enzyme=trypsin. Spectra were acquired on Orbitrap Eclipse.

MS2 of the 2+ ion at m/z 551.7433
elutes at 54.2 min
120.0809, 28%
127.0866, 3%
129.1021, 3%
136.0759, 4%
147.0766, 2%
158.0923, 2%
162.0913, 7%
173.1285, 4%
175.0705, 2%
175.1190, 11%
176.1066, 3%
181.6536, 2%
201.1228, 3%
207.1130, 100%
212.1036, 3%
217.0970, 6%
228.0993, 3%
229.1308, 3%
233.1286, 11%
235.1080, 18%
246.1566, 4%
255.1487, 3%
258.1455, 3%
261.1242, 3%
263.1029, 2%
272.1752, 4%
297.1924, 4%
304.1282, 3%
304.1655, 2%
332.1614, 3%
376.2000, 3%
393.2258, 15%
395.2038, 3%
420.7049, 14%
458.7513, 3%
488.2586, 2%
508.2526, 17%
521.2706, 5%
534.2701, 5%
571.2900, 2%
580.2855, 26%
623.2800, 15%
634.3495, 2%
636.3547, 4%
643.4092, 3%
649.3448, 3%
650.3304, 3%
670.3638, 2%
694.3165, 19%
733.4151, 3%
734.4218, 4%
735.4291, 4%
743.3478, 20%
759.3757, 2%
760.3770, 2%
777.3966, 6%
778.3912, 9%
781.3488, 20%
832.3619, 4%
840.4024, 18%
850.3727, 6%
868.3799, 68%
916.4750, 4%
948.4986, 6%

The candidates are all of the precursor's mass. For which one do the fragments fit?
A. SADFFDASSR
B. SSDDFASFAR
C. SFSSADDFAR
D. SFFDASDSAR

C; SFSSADDFAR. Matched b and y ions by option: 1 for A, 4 for B, 9 for C and 4 for D.

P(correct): 99%
Peaks accounted for: 175.1190 (y1), 246.1566 (y2), 393.2258 (y3), 508.2526 (y4), 623.2800 (y5), 694.3165 (y6), 781.3488 (y7), 868.3799 (y8), 235.1080 (b2), 158.0923 (y1-17), 229.1308 (y2-17), 376.2000 (y3-17), 850.3727 (y8-18), 217.0970 (b2-18), 304.1282 (b3-18), 207.1130 (a2), 147.0766 (internal-SS-28), 175.0705 (internal-SS), 120.0809 (immonium F)
Probably mixed in: FDPYGQYGR [z=2] - 263.1029 (b2), 395.2038 (y3), 580.2855 (y5), 743.3478 (y6), 840.4024 (y7)